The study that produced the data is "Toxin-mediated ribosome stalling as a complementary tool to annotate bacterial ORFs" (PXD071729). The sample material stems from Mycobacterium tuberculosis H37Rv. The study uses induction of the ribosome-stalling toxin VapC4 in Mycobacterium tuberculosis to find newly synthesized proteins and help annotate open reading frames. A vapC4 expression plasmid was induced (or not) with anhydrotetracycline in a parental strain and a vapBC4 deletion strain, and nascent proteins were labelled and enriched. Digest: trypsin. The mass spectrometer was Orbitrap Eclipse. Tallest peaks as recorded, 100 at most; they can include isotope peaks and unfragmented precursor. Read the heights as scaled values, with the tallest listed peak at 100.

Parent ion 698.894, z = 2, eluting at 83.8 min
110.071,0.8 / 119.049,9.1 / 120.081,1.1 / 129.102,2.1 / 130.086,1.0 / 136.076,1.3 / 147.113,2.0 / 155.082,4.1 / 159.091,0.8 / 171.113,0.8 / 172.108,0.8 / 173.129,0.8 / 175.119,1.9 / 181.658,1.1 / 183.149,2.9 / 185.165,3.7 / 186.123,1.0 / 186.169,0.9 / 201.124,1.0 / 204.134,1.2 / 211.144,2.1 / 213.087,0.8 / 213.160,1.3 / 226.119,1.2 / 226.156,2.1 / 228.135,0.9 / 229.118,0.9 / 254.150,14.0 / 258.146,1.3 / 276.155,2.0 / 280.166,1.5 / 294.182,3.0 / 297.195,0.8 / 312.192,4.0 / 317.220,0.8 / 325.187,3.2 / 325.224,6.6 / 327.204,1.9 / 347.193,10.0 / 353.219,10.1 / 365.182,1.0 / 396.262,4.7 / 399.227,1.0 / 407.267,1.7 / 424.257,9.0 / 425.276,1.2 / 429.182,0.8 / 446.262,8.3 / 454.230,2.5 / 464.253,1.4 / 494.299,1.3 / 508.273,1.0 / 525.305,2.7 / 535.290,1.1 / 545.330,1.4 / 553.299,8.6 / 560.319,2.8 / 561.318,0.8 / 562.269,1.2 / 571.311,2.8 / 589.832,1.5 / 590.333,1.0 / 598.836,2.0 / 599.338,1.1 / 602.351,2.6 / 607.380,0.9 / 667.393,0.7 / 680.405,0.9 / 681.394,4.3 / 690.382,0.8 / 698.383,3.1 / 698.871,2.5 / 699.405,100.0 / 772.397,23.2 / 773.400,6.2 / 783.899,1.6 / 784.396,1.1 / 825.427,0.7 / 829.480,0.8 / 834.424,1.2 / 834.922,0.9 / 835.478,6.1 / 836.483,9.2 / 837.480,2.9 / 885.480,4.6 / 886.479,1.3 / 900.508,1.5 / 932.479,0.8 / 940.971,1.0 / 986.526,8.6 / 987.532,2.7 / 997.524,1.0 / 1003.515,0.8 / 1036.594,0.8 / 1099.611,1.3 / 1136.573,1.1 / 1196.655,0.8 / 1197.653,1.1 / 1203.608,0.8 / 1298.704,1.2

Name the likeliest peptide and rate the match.
LSPLTLPDSAQVR
Reliability: 0.99

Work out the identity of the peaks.
175.119 y1, 560.319 y5, 772.397 y7, 885.480 y8, 986.526 y9, 1099.611 y10, 1196.655 y11, 598.836 y11++, 201.124 b2, 589.832 y11-H2O++, 280.166 b3-H2O, 494.299 b5-H2O, 607.380 b6-H2O, 173.129 a2, 690.382 p-NH3++, 294.182 internal PLT-H2O, 312.192 internal PLT, 399.227 internal SPLT, 425.276 internal PLTL, 561.318 y5 isotope, 590.333 y11-H2O++ isotope, 599.338 y11++ isotope, 773.400 y7 isotope, 886.479 y8 isotope, 987.532 y9 isotope, 1197.653 y11 isotope